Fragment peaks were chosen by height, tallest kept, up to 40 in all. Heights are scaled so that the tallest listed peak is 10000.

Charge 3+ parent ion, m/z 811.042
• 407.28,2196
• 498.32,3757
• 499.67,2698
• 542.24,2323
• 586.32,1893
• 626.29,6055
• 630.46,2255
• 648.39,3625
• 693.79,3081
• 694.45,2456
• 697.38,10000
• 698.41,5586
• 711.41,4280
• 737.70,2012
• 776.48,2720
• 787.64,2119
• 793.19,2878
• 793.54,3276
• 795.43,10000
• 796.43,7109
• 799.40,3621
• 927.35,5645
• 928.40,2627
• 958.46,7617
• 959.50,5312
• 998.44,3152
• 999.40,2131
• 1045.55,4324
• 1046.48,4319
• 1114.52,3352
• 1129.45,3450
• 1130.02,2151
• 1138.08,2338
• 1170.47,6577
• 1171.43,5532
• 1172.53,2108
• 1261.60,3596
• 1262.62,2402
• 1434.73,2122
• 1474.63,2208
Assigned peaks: 498.32 y3 +WHR; 626.29 y5 +GA; 697.38 y6 +A; 927.35 y8 +DD; 998.44 y9 +A; 499.67 y9 2+; 1170.47 y11 +GD; 693.79 y13 2+ +SE; 737.70 y14 2+ +S; 648.39 b3 +(+304.21)-ELT; 795.43 b4 +F; 958.46 b5 +Y; 1045.55 b6 +S; 1261.60 b8 +SE; 1129.45 b18 2+; 630.46 b3-H2O; 1114.52 b7-H2O; 698.41 y6 13C; 928.40 y8 13C; 959.50 b5 13C; 1171.43 y11 13C; 1262.62 b8 13C
First choice: (+304.21)-ELTFYSSEGDADDAGAWHR
ID confidence: confident
Mods: a TMTpro tag on the N-terminus
Elemental formula: C100[13C]7H152N26[15N]2O37
Calculated mass: 2430.1049 Da
Intensity explained: 66%
Bond coverage: 11 of 18
Precursor neutral mass: 2430.104 Da
Residues whose order the peaks leave open: E1-T3, S7-E8, G9-D10, G15-A16, W17-H18

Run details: The sample was prepared from Streptomyces formicae. Conditions of this sample: material: whole-cell biomass; medium: SFM agar; time: 5 days growth. Proteins were digested with trypsin. Mass spectrometer Orbitrap Eclipse, fragmentation CID. Expect fragment mass errors of up to 0.5 m/z.